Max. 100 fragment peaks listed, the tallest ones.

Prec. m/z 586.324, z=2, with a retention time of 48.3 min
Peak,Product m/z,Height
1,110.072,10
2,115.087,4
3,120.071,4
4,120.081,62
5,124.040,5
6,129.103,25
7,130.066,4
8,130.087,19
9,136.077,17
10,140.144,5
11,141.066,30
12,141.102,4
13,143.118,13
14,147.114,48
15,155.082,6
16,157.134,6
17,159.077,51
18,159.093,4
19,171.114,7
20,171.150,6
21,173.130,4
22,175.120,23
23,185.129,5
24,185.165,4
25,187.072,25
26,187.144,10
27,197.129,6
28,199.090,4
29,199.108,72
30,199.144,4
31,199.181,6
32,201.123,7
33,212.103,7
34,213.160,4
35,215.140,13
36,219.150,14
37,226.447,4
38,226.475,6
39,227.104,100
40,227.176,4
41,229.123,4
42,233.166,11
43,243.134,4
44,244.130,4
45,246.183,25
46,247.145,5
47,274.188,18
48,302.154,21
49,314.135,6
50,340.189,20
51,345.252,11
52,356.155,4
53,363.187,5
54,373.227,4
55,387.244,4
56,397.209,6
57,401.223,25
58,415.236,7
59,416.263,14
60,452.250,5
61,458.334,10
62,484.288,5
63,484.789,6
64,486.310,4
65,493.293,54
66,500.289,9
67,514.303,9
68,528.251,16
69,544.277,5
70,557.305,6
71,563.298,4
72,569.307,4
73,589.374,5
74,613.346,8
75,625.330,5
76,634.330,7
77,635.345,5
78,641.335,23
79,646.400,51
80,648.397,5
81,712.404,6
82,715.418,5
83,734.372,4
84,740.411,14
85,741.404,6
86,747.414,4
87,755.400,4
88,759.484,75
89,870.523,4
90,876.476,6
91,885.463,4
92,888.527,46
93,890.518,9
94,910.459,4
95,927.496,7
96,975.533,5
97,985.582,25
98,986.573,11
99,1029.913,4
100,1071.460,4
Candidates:
1. GEPEIGMLVVK	99%
Mods: none
Calculated mass: 1170.6318 Da
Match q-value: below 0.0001
Explained peaks: y_1+ 147.11 | y_2+ 246.18 | y_3+ 345.25 | y_4+ 458.33 | y_5+ 589.37 | y_6+ 646.40 | y_7+ 759.48 | y_8+ 888.53 | y_9+ 985.58 | y_9++ 493.29 | b_2+ 187.07 | y_1-H2O+ 129.10 | y_1-NH3+ 130.09 | y_8-H2O+ 870.52 | y_9-H2O++ 484.29 | a_2+ 159.08 | int. IGM 302.15 | int. PEI 340.19 | int. PEIG 397.21 | int. GMLV 401.22 | int. IGML 415.24 | int. PEIGM 528.25 | int. PEIGML 641.34 | y_9-H2O++ M+1 484.79

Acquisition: Cleaved with trypsin. MS2 fragmentation method: HCD.